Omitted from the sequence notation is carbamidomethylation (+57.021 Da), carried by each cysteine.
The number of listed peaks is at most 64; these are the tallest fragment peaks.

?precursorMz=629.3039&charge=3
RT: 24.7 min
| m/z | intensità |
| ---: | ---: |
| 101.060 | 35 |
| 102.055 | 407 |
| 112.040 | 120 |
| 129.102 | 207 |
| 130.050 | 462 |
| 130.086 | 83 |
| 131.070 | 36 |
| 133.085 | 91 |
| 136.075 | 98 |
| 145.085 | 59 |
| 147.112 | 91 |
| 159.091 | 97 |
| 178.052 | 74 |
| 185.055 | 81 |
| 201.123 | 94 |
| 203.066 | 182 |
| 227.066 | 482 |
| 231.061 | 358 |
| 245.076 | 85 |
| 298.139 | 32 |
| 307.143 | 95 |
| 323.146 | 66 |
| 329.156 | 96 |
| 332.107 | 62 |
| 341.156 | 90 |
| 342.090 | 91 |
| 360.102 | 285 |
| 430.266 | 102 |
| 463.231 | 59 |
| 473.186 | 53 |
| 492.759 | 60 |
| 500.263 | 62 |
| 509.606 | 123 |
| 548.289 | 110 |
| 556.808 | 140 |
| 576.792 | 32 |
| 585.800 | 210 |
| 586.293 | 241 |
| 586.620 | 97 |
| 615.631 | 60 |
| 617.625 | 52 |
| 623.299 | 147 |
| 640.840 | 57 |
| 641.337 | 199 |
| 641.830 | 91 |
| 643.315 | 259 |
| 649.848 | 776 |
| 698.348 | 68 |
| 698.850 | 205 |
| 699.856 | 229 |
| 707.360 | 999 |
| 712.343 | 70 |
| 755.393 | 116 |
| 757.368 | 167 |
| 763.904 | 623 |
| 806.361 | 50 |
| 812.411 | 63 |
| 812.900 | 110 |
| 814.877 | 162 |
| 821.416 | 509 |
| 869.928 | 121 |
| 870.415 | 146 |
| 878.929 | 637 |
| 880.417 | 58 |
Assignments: 707.360 is y11++, 649.848 is y10++, 878.929 is y14++, 763.904 is y12++, 821.416 is y13++, 227.066 is b2-H2O+, 130.050 is b1+, 102.055 is a1+, 231.061 is internal-DD, 360.102 is b3+, 129.102 is y1-H2O+, 698.850 is y11-NH3++, 641.337 is y10-NH3++, 203.066 is internal-DD-CO, 623.299 is precursor-H2O+++, 556.808 is y9++, 509.606 is y12+++, 869.928 is y14-H2O++, 755.393 is y12-NH3++, 548.289 is y9-NH3++, 812.900 is y13-NH3++, 159.091 is W immonium, 307.143 is y2+, 342.090 is b3-H2O+, 147.112 is y1+, 245.076 is b2+, 130.086 is y1-NH3+, 712.343 is b11++, 698.348 is y11-H2O++, 812.411 is y13-H2O++, 332.107 is a3+, 500.263 is y8++, 463.231 is y4+, 640.840 is y10-H2O++, 473.186 is b4+
Proposed peptides: {"[Acetyl]-SDDIDWLRSHRGVCK": "secure"}
Modifications: acetylation on the N-terminus
Calculated mass: 1884.8901 Da
Matched intensity: 73%
Bond coverage: 10 of 14
Taxon: Homo sapiens

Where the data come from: The sample analysed here came from Homo sapiens. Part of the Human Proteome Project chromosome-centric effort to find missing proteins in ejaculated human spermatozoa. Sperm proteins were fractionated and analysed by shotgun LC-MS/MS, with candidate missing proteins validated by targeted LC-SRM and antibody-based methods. Recorded for this sample: material: ejaculated spermatozoa. The data were collected using HCD fragmentation.